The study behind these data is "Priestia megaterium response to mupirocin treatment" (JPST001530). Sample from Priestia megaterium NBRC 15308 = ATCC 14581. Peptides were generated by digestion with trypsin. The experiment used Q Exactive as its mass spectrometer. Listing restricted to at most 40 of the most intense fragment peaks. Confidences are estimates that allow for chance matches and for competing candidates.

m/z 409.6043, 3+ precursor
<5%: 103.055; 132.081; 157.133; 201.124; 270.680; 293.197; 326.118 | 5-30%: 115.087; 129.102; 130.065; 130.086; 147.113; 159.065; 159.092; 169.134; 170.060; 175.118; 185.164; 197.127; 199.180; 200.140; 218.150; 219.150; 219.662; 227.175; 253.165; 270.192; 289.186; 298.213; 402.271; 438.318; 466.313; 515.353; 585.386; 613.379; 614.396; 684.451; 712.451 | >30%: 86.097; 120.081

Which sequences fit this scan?
1. IRPVFVLLAAK: 99%

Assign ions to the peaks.
147.113 → y1
218.150 → y2
289.186 → y3
402.271 → y4
515.353 → y5
270.192 → b2
466.313 → b4
613.379 → b5
712.451 → b6
129.102 → y1-H2O
130.086 → y1-NH3
200.140 → y2-H2O
201.124 → y2-NH3
253.165 → b2-NH3
175.118 → b3-H2O++
438.318 → a4
585.386 → a5
684.451 → a6
169.134 → PV-CO internal
197.127 → PV internal
199.180 → LL-CO internal
227.175 → LL internal
298.213 → LLA internal
86.097 → imm(L/I)
120.081 → imm(F)
219.150 → y2 iso1

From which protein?
Heptaprenyl diphosphate synthase component 2 (hepT, A0A0B6AK31), residues 47 to 57.

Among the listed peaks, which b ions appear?
b2, b4, b5 and b6.

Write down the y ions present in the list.
y1, y2, y3, y4 and y5.

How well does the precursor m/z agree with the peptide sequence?
Calculated m/z: 409.6043; error: 0.0 ppm.